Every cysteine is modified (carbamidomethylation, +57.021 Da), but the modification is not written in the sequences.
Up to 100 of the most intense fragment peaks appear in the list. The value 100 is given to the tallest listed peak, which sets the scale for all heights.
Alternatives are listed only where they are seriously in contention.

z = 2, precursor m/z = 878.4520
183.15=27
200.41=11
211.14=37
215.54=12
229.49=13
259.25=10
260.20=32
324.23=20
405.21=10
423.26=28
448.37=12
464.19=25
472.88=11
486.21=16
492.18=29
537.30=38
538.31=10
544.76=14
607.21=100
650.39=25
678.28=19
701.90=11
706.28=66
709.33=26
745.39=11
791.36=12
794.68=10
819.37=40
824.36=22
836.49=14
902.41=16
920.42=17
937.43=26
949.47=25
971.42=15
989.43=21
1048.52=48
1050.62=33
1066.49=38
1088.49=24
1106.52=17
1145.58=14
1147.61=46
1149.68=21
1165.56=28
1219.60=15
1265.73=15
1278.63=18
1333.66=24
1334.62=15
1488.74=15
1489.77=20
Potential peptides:
1. [Gln->pyro-Glu]-QNEHDVLTSVLNYLK (0.99)
Modified residues: cyclisation to pyroglutamate on the N-terminus
Molecular formula: C78H122N20O26
Bonds covered: 9 of 14
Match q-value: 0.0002
Neutral mass: 1754.889 Da
Residues whose order the peaks leave open: Q1-H4, S9-V10, L14-K15
Fragment ions: 260.20 = y2, 423.26 = y3, 464.19 = a4, 492.18 = b4, 537.30 = y4, 544.76 = b10-H2O++, 607.21 = b5, 650.39 = y5, 706.28 = b6, 819.37 = b7, 836.49 = y7, 902.41 = b8-H2O, 920.42 = b8, 989.43 = b9-H2O, 1050.62 = y9, 1088.49 = b10-H2O, 1106.52 = b10, 1149.68 = y10, 1219.60 = b11, 1333.66 = b12

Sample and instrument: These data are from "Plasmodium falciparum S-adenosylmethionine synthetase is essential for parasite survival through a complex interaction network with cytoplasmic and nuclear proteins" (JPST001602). Recorded for this sample: organism: Plasmodium falciparum; strain: NF54; extract: streptavidin pull-down of biotinylated proteins; method: nanoLC-MS/MS Orbitrap Exploris 480 DDA positive mode. Proteolytic enzyme: trypsin. The spectra were recorded with HCD fragmentation.